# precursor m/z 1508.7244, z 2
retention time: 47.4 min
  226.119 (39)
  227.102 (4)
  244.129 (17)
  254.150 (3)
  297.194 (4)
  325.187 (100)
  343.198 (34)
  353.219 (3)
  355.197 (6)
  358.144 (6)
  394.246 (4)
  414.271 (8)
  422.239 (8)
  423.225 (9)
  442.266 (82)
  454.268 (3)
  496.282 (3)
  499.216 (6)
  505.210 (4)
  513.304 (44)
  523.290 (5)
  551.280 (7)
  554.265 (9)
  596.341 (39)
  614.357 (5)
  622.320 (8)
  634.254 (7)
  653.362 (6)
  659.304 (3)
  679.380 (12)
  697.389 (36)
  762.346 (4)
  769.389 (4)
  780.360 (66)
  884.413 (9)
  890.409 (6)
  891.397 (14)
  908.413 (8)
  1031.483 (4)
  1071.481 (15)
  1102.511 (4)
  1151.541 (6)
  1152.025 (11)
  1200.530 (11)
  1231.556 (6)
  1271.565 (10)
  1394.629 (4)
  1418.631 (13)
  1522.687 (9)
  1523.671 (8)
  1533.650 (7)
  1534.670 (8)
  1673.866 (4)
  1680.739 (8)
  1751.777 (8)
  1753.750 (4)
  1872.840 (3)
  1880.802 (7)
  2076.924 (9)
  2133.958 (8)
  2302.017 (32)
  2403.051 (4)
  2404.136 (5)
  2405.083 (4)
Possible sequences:
  (cam)-VSVVATTPAGPVEAFDFAEYQPEMFEK | 0.75
Fragment ions:
  226.119 (39) b2-H2O
  227.102 (4) int. PE
  244.129 (17) b2
  254.150 (3) int. GPV
  297.194 (4) ?
  325.187 (100) b3-H2O
  343.198 (34) b3
  353.219 (3) ?
  355.197 (6) ?
  358.144 (6) int. PEM
  394.246 (4) ?
  414.271 (8) a4
  422.239 (8) int. PAGPV
  423.225 (9) y3
  442.266 (82) b4
  454.268 (3) ?
  496.282 (3) ?
  499.216 (6) ?
  505.210 (4) int. PEMF
  513.304 (44) b5
  523.290 (5) ?
  551.280 (7) int. PAGPVE
  554.265 (9) y4
  596.341 (39) b6-H2O
  614.357 (5) b6
  622.320 (8) ?
  634.254 (7) int. PEMFE
  653.362 (6) ?
  659.304 (3) int. PVEAFD
  679.380 (12) ?
  697.389 (36) b7-H2O
  762.346 (4) y6-H2O
  769.389 (4) ?
  780.360 (66) y6
  884.413 (9) ?
  890.409 (6) y7-H2O
  891.397 (14) y7-NH3
  908.413 (8) y7
  1031.483 (4) ?
  1071.481 (15) y8
  1102.511 (4) ?
  1151.541 (6) y20++
  1152.025 (11) ?
  1200.530 (11) y9
  1231.556 (6) ?
  1271.565 (10) y10
  1394.629 (4) ?
  1418.631 (13) y11
  1522.687 (9) ?
  1523.671 (8) ?
  1533.650 (7) y12
  1534.670 (8) ?
  1673.866 (4) ?
  1680.739 (8) y13
  1751.777 (8) y14
  1753.750 (4) ?
  1872.840 (3) ?
  1880.802 (7) y15
  2076.924 (9) y17
  2133.958 (8) y18
  2302.017 (32) y20
  2403.051 (4) y21
  2404.136 (5) ?
  2405.083 (4) ?

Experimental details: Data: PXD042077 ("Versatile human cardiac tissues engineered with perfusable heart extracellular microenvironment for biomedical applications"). Sample origin: Sus scrofa domesticus. Proteins were cut into peptides with trypsin. These are HCD spectra acquired on Q Exactive HF.